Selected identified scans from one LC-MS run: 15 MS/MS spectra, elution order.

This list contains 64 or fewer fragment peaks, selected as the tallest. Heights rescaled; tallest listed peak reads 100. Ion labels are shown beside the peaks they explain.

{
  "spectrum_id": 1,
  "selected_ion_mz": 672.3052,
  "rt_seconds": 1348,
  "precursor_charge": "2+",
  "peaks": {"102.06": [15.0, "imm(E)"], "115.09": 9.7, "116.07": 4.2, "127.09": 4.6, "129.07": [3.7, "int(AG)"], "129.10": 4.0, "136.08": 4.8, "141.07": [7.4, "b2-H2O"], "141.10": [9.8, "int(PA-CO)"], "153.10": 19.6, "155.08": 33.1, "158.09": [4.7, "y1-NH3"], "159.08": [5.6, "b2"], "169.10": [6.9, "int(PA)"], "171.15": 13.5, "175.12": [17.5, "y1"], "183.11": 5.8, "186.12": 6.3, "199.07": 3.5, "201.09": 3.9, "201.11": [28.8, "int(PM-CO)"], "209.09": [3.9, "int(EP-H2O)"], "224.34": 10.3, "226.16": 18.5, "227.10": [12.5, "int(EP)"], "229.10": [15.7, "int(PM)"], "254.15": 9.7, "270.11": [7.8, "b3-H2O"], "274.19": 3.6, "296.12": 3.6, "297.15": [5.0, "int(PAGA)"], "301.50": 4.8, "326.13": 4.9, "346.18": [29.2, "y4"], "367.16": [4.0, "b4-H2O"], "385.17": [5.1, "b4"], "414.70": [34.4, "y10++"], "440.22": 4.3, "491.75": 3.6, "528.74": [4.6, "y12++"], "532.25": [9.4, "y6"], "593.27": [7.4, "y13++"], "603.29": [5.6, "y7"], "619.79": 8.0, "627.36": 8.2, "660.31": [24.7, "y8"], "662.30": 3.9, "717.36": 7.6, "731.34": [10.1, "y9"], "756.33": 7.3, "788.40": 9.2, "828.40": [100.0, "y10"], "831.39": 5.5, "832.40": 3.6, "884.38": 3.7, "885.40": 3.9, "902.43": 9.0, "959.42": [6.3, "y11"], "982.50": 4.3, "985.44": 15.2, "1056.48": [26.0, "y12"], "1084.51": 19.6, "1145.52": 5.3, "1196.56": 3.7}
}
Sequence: ASEPMPAGAADGGGR [near certain, 99%]
Modifications: none
Calculated mass: 1342.5936 Da
Mass error: +1.7 ppm
Backbone bonds with an ion: 10 of 14

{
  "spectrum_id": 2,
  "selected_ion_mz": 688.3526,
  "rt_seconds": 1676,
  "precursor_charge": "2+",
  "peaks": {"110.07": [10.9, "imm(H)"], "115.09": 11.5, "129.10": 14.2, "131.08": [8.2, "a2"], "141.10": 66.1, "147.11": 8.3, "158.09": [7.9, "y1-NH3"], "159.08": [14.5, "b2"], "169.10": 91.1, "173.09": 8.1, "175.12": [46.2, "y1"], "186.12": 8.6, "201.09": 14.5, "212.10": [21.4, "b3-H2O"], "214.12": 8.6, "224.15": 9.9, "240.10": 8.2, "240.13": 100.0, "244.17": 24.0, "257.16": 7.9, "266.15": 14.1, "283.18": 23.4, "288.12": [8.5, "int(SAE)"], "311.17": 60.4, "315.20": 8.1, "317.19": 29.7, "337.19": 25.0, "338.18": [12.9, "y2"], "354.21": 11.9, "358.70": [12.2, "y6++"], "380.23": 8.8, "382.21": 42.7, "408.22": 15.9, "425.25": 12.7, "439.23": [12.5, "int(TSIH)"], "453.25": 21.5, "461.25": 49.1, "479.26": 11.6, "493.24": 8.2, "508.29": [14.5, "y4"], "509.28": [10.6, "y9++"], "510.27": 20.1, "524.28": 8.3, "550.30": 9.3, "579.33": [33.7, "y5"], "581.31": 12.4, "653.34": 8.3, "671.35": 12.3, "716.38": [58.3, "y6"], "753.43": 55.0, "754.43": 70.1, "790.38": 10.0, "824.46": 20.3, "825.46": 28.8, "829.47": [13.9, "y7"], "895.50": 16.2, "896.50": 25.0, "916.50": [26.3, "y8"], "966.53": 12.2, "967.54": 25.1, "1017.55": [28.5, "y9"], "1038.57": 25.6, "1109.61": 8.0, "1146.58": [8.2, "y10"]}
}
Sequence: ASAETSIHAAVYR [near certain, 99%]
Modifications: none
Calculated mass: 1374.6892 Da
Mass error: +1.1 ppm
Backbone bonds with an ion: 10 of 12

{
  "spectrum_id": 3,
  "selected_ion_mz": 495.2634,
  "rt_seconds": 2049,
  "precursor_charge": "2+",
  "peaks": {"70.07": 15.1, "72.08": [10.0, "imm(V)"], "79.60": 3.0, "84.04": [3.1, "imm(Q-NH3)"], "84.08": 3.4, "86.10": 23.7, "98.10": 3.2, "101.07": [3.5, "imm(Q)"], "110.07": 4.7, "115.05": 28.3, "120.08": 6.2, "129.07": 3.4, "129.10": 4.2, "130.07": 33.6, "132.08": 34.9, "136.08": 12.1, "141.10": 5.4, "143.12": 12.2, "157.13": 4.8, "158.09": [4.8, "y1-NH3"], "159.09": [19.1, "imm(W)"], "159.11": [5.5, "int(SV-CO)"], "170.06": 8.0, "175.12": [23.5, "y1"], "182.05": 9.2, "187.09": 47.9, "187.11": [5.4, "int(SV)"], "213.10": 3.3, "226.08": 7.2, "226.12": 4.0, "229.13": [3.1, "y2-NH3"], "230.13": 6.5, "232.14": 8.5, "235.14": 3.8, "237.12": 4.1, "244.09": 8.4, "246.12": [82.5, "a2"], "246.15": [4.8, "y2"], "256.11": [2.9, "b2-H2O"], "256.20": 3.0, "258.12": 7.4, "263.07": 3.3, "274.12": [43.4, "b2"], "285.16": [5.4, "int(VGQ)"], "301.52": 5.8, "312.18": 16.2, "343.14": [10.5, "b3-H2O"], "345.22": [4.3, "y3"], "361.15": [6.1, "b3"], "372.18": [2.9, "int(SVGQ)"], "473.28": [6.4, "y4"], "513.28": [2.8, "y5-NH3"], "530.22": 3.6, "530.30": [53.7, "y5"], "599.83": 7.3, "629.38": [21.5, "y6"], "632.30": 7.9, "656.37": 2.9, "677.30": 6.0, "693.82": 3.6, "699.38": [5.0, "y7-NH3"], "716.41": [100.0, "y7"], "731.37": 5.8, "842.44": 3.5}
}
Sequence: SWSVGQVAR [near certain, 99%]
Modifications: none
Calculated mass: 988.5090 Da
Mass error: +3.2 ppm
Backbone bonds with an ion: 7 of 8

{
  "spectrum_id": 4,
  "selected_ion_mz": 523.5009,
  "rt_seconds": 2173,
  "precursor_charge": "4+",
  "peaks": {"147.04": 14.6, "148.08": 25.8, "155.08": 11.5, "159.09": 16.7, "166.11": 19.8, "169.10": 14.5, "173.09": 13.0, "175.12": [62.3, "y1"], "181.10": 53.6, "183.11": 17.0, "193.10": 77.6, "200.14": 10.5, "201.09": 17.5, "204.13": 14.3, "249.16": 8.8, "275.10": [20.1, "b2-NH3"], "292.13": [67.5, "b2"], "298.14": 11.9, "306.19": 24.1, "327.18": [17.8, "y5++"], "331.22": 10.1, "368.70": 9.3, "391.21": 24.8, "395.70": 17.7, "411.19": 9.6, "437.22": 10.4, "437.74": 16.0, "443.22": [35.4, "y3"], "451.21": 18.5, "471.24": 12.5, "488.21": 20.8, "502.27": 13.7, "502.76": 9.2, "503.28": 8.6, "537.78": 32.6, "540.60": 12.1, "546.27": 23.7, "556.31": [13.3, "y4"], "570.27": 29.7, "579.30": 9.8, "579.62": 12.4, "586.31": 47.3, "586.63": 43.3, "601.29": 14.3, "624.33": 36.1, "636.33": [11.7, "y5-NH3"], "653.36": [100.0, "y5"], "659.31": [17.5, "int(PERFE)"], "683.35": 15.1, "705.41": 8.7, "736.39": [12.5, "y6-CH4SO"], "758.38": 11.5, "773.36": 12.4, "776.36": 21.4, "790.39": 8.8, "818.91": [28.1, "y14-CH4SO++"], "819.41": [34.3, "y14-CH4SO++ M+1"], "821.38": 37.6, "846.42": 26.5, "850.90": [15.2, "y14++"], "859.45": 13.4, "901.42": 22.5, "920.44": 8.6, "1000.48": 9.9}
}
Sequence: YQVPERFEGGQM(ox)PLHMR [very likely, 90%]
Modifications: oxidation on M12
Calculated mass: 2089.9826 Da
Mass error: -3.9 ppm
Backbone bonds with an ion: 6 of 16

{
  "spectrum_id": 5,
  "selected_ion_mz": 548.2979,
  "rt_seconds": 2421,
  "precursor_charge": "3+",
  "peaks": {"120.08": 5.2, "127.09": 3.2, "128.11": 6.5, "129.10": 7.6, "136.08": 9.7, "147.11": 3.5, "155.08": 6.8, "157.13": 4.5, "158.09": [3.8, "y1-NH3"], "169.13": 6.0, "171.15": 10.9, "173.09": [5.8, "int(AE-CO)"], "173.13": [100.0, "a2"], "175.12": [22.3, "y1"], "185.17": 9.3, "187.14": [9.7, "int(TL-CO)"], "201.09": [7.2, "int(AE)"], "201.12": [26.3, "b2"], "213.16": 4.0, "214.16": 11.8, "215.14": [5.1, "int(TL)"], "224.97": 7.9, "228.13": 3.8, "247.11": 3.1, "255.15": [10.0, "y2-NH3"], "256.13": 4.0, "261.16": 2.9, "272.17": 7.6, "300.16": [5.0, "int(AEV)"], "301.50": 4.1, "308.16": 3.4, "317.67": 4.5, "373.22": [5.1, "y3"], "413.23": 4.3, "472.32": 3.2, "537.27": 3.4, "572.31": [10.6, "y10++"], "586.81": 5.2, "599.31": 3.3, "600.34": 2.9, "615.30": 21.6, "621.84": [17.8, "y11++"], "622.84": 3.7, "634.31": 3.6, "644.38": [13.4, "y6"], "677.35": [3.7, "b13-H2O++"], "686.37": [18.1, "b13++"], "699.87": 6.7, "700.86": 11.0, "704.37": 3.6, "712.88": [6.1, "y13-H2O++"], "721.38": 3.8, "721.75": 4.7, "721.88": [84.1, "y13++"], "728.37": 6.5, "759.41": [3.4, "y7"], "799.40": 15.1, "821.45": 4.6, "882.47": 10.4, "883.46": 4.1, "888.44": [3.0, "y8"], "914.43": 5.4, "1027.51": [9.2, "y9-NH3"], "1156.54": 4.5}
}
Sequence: SLAEVVREDGTLTPR [near certain, 99%]
Modifications: none
Calculated mass: 1641.8686 Da
Mass error: +2.0 ppm
Backbone bonds with an ion: 9 of 14

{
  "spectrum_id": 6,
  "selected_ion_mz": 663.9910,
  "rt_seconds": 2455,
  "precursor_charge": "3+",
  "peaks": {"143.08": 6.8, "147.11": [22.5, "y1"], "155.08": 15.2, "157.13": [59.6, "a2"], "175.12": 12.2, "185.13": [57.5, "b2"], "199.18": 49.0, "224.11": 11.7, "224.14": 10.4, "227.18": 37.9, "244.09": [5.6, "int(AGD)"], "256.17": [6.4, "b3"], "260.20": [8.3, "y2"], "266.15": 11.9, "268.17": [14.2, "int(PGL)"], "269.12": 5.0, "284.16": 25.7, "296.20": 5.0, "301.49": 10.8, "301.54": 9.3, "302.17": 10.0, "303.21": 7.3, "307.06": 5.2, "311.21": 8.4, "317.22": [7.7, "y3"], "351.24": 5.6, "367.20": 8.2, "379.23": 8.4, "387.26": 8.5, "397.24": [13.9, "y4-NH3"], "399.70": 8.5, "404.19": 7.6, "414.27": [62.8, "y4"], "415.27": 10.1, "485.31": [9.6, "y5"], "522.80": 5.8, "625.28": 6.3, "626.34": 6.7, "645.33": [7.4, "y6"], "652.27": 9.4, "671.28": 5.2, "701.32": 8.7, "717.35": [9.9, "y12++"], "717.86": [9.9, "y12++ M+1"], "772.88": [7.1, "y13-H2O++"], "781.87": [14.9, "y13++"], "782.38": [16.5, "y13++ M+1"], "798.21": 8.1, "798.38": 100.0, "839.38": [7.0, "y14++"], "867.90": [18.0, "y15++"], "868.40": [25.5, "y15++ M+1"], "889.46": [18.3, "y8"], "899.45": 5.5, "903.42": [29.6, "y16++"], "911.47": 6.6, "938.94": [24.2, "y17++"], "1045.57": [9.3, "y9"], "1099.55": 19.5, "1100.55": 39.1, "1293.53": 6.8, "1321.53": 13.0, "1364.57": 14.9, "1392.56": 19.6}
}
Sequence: IAAGDEC(cam)EVRPFC(cam)APGLK [near certain, 99%]
Modifications: carbamidomethylation on C7 and carbamidomethylation on C13
Calculated mass: 1988.9448 Da
Mass error: +3.2 ppm
Backbone bonds with an ion: 14 of 17

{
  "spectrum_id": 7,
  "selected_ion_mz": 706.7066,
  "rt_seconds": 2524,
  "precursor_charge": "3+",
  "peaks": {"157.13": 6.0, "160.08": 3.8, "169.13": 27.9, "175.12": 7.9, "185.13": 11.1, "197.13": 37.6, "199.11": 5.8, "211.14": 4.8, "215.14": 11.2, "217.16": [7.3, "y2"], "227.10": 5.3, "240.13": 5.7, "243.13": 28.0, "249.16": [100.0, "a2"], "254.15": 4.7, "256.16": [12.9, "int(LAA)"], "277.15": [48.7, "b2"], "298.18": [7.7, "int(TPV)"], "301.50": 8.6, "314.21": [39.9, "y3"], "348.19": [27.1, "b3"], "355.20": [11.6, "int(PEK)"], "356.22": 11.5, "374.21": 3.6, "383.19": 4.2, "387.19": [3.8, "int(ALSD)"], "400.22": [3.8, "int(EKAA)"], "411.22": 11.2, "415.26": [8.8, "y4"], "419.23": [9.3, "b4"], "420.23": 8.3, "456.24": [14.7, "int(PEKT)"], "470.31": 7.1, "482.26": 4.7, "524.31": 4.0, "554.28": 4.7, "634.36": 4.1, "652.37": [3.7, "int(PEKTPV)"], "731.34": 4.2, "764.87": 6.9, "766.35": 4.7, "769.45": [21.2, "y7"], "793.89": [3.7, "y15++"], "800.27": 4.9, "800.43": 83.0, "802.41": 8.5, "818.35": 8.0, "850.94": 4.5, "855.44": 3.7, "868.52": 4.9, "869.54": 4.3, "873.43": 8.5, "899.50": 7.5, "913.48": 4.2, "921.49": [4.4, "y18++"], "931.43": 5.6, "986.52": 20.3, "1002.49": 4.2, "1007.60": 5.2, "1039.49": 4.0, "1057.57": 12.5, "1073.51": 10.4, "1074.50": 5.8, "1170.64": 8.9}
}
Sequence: YLAALSDSEKAAEPEKTPVV [very likely, 90%]
Modifications: none
Calculated mass: 2117.0892 Da
Mass error: +4.1 ppm
Backbone bonds with an ion: 8 of 19
Probable co-eluting peptide: IELASVPATEVAGR [z=2] - y1 175.12, b2 243.13, b3 356.22, y8 800.43, y9 899.50, y10 986.52, y11 1057.57

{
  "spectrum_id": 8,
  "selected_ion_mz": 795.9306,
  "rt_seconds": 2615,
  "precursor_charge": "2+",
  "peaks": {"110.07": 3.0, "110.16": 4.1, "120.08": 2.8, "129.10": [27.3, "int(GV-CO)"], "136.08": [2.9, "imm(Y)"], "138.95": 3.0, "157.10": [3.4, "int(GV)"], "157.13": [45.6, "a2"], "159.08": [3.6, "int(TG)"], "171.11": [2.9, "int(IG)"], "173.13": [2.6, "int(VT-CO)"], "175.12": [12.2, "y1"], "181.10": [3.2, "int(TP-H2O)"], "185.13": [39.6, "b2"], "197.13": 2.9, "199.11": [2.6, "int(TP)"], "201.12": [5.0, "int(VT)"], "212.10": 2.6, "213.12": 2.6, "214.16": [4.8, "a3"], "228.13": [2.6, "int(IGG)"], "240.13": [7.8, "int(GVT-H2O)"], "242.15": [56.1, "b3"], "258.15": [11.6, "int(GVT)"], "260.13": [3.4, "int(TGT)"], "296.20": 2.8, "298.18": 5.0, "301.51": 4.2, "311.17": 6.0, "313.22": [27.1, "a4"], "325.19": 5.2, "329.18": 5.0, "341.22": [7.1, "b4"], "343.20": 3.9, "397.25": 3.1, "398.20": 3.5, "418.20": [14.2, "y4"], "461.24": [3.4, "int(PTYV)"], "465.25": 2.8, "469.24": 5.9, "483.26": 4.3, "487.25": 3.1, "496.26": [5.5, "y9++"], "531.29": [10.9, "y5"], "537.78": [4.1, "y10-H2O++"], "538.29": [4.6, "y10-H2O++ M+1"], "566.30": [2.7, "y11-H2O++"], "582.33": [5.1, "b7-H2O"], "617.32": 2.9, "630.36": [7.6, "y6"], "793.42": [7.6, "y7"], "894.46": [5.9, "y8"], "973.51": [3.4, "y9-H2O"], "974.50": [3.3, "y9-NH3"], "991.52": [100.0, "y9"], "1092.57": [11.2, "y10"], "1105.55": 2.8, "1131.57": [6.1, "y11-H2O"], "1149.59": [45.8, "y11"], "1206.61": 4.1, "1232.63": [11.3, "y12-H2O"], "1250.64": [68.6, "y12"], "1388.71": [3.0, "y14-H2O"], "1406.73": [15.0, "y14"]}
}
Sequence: AIGVTGTPTYVIGGER [near certain, 99%]
Modifications: none
Calculated mass: 1589.8413 Da
Mass error: +3.3 ppm
Backbone bonds with an ion: 12 of 15

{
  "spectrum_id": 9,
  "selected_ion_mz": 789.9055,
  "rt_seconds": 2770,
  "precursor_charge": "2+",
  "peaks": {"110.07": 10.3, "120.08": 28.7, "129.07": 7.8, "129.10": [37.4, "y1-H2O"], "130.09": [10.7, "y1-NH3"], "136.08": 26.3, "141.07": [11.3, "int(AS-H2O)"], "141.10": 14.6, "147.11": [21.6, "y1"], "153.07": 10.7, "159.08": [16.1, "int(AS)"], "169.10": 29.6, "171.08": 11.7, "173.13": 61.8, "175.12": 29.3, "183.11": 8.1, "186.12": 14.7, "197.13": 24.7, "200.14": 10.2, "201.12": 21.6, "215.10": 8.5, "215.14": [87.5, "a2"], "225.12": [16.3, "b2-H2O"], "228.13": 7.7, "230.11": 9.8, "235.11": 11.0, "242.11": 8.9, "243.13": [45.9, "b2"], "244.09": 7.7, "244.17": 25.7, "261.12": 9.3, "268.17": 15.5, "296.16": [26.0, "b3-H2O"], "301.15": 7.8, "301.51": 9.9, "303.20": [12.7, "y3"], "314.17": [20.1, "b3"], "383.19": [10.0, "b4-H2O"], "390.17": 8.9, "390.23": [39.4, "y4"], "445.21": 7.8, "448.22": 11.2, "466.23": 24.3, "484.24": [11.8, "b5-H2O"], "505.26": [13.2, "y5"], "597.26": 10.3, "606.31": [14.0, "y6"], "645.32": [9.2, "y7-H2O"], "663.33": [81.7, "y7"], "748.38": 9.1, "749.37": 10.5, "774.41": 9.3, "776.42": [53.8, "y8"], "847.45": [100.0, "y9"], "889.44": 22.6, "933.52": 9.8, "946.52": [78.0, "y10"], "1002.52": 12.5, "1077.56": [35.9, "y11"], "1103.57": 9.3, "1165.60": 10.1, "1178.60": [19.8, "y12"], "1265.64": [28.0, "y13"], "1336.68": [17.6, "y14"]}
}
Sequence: ELASTMVALGTDSGVK [near certain, 99%]
Modifications: none
Calculated mass: 1577.7971 Da
Mass error: -0.4 ppm
Backbone bonds with an ion: 13 of 15

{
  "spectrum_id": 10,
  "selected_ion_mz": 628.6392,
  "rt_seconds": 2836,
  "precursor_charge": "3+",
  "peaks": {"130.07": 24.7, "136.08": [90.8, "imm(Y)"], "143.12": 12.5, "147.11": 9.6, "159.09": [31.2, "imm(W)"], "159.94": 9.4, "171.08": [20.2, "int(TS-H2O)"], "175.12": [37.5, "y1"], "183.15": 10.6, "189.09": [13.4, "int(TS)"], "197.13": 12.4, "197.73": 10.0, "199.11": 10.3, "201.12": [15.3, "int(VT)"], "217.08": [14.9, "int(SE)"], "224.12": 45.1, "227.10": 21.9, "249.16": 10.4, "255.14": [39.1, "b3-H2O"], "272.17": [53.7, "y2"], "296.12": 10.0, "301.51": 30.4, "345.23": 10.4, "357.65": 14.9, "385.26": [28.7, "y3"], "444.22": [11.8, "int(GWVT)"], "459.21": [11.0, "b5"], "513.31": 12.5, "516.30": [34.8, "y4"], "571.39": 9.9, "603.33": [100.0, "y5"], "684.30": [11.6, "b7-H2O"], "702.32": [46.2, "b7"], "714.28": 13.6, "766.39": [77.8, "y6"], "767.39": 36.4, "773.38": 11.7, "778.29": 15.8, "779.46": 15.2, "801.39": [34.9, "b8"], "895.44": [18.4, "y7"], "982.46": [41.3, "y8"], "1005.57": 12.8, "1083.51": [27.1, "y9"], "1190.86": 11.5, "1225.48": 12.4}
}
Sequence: KGSGEGWVTSEYSMLPR [near certain, 99%]
Modifications: none
Calculated mass: 1882.8883 Da
Mass error: +3.9 ppm
Backbone bonds with an ion: 11 of 16

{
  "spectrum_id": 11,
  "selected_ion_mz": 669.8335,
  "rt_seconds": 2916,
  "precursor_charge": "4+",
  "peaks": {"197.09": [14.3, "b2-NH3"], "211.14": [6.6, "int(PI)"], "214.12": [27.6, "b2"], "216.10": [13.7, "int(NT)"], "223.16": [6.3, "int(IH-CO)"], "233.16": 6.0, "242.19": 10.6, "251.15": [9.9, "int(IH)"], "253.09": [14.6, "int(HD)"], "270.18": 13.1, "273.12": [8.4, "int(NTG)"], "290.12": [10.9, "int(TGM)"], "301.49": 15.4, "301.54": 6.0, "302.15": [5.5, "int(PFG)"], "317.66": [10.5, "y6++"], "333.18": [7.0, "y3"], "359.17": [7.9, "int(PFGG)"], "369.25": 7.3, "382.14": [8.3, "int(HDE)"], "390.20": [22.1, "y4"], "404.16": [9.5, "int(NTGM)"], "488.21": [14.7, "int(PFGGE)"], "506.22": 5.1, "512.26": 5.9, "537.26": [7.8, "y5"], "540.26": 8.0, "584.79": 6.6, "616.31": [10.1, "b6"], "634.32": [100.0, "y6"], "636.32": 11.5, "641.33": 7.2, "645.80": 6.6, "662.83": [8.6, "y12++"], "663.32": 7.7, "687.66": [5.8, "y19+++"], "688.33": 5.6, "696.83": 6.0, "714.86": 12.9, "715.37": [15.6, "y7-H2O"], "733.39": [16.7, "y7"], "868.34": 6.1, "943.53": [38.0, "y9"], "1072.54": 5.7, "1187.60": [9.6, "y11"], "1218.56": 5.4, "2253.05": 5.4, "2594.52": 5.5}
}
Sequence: VNTGMIHINDGTVHDEPIVPFGGEK [very likely, 90%]
Modifications: none
Calculated mass: 2675.3014 Da
Mass error: +1.3 ppm
Backbone bonds with an ion: 10 of 24

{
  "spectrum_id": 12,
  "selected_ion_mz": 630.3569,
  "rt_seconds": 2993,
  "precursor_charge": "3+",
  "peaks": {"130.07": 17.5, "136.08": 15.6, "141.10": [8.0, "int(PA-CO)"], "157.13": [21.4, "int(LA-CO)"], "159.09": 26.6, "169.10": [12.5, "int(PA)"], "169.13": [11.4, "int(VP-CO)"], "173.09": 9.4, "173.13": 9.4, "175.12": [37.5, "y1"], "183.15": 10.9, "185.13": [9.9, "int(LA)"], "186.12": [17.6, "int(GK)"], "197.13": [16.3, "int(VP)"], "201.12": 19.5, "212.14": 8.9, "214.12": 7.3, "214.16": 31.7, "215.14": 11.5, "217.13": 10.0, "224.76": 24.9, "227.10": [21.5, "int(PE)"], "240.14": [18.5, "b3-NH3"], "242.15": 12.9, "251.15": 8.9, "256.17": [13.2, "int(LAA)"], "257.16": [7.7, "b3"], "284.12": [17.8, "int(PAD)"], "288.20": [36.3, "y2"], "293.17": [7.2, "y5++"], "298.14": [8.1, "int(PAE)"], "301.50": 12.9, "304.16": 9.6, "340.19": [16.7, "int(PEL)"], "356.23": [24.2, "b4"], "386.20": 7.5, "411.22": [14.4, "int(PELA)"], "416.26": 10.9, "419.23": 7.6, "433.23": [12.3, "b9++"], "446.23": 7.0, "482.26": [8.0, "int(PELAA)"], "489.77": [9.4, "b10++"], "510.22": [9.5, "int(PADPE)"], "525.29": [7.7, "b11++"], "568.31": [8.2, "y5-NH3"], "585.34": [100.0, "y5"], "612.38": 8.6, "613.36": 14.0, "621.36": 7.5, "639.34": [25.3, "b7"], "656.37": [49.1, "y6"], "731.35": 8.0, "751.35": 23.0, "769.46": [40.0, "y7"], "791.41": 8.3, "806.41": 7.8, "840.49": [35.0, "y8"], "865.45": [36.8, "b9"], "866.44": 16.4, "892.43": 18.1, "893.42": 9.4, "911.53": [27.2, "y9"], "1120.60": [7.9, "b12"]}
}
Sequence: AGKVPADPELAALAPAELR [near certain, 99%]
Modifications: none
Calculated mass: 1888.0418 Da
Mass error: +3.7 ppm
Backbone bonds with an ion: 11 of 18

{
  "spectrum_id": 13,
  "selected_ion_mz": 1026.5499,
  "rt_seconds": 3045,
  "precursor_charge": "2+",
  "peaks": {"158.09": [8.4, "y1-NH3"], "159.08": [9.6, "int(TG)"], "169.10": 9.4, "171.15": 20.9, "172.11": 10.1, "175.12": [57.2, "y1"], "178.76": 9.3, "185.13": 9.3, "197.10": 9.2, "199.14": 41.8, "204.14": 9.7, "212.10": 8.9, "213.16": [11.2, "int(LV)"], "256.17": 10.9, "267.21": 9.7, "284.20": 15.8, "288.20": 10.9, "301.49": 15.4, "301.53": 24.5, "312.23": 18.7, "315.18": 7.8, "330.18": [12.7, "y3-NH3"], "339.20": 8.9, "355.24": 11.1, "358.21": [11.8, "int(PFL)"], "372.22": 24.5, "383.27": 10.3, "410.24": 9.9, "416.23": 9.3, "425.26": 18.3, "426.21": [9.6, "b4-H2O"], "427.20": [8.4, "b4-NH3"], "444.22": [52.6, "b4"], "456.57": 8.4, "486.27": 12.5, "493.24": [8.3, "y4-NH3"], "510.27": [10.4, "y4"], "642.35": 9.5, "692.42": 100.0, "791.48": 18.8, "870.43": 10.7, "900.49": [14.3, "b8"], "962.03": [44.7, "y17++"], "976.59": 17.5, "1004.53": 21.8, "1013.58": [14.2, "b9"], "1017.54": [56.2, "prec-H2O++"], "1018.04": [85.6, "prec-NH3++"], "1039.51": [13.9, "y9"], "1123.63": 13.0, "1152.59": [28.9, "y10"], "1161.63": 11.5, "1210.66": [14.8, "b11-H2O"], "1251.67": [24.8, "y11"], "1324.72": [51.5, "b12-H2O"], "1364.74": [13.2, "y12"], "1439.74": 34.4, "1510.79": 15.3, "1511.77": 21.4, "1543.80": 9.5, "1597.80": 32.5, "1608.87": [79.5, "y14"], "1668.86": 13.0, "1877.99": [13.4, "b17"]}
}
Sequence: ETGRPFLVLTNNSIYTAR [very likely, 90%]
Modifications: none
Calculated mass: 2051.0800 Da
Mass error: +2.6 ppm
Backbone bonds with an ion: 8 of 17

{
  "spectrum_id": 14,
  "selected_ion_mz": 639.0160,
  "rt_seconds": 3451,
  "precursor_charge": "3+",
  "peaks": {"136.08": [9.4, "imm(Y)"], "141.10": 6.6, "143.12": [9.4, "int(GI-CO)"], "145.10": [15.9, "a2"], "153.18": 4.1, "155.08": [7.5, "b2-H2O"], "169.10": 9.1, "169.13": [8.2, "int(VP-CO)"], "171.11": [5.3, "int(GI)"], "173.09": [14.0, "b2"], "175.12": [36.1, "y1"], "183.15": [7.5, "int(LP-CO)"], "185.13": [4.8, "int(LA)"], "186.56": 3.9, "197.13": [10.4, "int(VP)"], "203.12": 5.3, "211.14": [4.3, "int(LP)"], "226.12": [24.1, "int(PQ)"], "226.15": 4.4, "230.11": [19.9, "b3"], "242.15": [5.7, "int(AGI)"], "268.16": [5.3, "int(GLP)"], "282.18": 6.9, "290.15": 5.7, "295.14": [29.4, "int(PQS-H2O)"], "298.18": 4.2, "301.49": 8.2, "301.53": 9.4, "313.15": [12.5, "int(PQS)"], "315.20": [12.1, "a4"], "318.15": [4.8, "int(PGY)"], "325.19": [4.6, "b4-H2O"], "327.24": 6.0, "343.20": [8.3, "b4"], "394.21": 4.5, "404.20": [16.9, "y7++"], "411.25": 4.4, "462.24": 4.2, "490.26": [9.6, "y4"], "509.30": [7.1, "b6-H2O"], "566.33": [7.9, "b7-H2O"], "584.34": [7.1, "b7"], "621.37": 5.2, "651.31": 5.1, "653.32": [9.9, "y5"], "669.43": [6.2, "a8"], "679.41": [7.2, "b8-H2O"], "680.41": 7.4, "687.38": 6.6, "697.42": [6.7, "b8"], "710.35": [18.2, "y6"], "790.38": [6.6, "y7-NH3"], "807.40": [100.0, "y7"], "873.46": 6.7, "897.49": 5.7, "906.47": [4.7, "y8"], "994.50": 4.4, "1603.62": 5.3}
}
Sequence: TAGILAGLPQSVPGYSIDR [near certain, 99%]
Modifications: none
Calculated mass: 1914.0211 Da
Mass error: +2.7 ppm
Backbone bonds with an ion: 11 of 18

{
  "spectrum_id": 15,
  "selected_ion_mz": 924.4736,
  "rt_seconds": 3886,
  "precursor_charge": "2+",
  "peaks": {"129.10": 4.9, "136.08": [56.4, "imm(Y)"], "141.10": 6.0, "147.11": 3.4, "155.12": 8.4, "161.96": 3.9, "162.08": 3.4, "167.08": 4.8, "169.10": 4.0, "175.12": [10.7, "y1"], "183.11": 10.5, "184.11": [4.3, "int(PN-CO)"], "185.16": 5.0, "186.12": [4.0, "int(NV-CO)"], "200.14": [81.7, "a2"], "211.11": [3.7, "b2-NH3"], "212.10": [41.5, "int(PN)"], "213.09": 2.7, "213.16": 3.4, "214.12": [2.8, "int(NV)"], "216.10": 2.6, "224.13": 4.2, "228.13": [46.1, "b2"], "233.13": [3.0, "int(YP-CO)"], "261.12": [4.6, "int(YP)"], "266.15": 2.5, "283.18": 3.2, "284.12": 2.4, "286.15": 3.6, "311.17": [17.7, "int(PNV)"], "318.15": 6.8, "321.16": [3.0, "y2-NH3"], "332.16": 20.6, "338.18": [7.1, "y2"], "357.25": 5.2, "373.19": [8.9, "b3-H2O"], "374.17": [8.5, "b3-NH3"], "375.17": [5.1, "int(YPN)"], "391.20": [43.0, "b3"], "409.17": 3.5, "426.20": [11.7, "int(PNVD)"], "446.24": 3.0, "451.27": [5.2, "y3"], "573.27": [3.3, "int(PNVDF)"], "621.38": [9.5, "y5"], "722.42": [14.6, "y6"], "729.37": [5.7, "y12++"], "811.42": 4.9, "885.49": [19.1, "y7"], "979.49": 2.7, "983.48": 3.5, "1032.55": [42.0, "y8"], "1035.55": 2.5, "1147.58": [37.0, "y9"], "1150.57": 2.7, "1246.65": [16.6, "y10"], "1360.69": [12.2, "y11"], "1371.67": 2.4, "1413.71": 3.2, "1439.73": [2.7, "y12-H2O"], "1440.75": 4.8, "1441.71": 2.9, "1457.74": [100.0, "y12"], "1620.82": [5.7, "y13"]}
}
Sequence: NLYPNVDFYTGLIYR [near certain, 99%]
Modifications: none
Calculated mass: 1846.9254 Da
Mass error: +3.9 ppm
Backbone bonds with an ion: 12 of 14

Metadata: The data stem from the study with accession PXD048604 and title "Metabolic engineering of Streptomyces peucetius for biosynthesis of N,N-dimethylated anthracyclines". The specimen is from Streptomyces peucetius subsp. caesius. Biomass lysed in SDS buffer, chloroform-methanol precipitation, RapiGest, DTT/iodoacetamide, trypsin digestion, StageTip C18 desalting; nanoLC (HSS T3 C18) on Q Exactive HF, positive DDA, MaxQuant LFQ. Digestion: trypsin. How were the spectra acquired? On Q Exactive HF, using HCD.